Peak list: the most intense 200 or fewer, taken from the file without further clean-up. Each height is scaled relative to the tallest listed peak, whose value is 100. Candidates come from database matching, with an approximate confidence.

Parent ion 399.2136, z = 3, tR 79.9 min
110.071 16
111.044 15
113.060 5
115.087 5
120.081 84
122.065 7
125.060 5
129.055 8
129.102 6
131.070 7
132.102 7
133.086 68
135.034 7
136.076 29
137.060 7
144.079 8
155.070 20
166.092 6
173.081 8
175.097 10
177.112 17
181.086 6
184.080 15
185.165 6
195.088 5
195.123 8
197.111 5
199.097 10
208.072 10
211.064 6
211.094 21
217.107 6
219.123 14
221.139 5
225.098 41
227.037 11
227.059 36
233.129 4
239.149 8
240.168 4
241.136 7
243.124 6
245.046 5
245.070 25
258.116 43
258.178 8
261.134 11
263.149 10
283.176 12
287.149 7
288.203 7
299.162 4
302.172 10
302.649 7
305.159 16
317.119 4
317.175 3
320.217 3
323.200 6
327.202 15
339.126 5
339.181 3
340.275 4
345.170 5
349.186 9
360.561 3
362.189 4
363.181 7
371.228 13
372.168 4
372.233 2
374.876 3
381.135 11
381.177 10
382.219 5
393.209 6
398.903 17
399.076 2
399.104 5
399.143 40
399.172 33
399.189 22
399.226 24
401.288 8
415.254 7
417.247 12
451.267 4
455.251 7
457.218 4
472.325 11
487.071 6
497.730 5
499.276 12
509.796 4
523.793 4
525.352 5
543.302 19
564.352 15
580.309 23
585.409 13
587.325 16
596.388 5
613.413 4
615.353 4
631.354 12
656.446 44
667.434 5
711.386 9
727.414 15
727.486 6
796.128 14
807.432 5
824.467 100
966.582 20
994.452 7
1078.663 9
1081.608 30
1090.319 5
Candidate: FSHPYYLRL
Confidence in the match: confident, 99%
Chemical formula: C59H82N14O13 | Monoisotopic mass: 1194.6186 Da | Error: +0.3 ppm | Species: Homo sapiens | Neutral mass: 1194.619 Da | Residues the ladder does not order: F1-H3
Fragment ions: y6 (824.467) | imm F (120.081) | imm Y (136.076) | imm H (110.071) | y4 (564.352) | y5 (727.414) | y3 (401.288) | y2 (288.203) | y1 (132.102) | p-H2O+++ (393.209) | b3 (372.168)

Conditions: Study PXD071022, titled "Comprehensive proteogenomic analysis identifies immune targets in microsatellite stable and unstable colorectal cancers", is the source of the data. Organism: Homo sapiens. The workflow contained no protease digestion step. Data acquired on Orbitrap Ascend.